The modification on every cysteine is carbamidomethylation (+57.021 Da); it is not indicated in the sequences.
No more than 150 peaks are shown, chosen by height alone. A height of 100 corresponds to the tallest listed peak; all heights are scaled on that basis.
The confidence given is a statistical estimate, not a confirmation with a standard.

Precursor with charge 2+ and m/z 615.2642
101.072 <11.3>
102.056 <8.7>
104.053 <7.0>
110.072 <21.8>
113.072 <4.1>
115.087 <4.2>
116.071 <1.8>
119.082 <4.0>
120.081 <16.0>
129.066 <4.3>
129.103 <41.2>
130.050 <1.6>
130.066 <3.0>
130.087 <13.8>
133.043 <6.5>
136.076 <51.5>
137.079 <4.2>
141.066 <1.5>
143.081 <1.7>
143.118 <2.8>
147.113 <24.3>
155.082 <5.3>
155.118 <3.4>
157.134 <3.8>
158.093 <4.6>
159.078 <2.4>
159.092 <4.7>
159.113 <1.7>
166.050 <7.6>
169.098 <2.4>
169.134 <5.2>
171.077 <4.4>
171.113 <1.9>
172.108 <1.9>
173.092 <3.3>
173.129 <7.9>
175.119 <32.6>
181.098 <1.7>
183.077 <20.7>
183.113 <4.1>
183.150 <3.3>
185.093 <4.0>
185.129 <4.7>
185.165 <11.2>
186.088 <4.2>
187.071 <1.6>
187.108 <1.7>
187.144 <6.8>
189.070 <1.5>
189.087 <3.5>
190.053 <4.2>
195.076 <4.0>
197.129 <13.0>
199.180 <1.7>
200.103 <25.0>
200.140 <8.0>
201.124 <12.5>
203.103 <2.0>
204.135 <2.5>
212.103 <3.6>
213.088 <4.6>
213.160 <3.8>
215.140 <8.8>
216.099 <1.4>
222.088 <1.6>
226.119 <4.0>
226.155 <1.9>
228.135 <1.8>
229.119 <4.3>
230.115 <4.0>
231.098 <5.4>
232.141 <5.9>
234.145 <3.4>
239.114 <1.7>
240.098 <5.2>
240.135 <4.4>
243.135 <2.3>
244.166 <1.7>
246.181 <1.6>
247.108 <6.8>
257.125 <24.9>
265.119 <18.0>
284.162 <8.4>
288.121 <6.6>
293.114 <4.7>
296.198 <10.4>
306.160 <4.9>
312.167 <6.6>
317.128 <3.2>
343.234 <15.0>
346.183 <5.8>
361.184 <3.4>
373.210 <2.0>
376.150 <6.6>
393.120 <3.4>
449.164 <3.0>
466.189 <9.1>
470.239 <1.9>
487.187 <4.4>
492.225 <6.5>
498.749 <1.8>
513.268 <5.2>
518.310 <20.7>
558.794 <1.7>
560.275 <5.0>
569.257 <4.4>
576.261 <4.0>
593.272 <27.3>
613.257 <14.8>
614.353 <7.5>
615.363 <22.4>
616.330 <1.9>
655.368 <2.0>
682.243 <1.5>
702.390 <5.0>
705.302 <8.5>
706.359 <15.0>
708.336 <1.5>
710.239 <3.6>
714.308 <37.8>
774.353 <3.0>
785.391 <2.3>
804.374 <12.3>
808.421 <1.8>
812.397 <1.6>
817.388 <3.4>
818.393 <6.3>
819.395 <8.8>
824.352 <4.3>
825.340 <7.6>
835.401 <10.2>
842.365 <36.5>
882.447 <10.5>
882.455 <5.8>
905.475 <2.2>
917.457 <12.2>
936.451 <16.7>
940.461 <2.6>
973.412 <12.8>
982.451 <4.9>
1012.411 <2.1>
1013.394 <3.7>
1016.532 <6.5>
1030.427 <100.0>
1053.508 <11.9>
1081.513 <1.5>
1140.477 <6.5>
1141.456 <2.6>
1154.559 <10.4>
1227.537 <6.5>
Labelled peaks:
1030.427: y8
714.308: y5
842.365: y6
175.119: y1
200.103: b2
257.125: b3
183.077: b2-17
120.081: F immonium
613.257: y4
973.412: y7
101.072: Q immonium
466.189: y3
825.340: y6-17
104.053: M immonium
133.043: C(cam) immonium
1140.477: y9-18
240.098: b3-17
306.160: y2
158.093: y1-17
824.352: y6-18
1013.394: y8-17
317.128: internal-QGM
449.164: y3-17
1141.456: y9-17
1012.411: y8-18
172.108: a2
239.114: b3-18
Leading candidate: AQGMQTFCMR
Match probability: 99%
Molecular formula: C49H80N16O15S3
Error: -1.0 ppm
Intensity explained: 34%
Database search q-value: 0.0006
Taxon: Trypanosoma brucei
Precursor neutral mass: 1228.514 Da

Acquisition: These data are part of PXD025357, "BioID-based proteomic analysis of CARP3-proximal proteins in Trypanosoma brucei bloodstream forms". The material is from Trypanosoma brucei. The study asks which proteins lie close to the flagellar tip protein CARP3, which is needed for social motility and tsetse fly salivary gland colonization in Trypanosoma brucei. Sample details: material: cells; time: bloodstream form. Proteolytic enzyme: trypsin. The data come from Q Exactive. Note that fragments of known charge are reported as if singly charged.